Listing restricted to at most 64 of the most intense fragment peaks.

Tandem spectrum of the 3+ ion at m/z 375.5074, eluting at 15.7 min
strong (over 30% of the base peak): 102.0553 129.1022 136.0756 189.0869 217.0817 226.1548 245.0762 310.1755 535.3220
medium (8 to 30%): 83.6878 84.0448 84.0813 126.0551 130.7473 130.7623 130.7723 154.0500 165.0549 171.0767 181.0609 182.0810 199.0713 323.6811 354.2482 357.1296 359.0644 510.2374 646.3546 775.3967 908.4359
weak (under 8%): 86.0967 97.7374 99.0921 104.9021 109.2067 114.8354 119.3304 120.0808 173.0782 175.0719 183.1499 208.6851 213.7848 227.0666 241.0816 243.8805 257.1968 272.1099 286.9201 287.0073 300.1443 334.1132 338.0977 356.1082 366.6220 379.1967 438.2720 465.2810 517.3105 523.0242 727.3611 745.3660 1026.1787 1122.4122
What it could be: {"SEDEEPKKY": "99%"}
Modified residues: none | Protein's organism: Homo sapiens | Observed mass: 1123.500 Da
Peak annotations:
84.04	E-H2O immonium
84.08	K-NH3 immonium
102.06	E immonium
136.08	Y immonium
182.08	y1
189.09	a2
199.07	b2-H2O
217.08	b2
226.15	int. PK
227.07	int. ED-H2O
245.08	int. ED
257.20	int. KK
310.18	y2
323.68	y5-H2O^2
354.25	int. PKK
438.27	y3
510.24	y8-H2O^2
517.31	y4-H2O
535.32	y4
646.35	y5-H2O
775.40	y6-H2O
908.44	y7

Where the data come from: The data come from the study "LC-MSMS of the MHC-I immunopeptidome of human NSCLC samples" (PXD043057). Sample species: Homo sapiens. These are peptides measured without any protease digest. The instrument was orbitrap.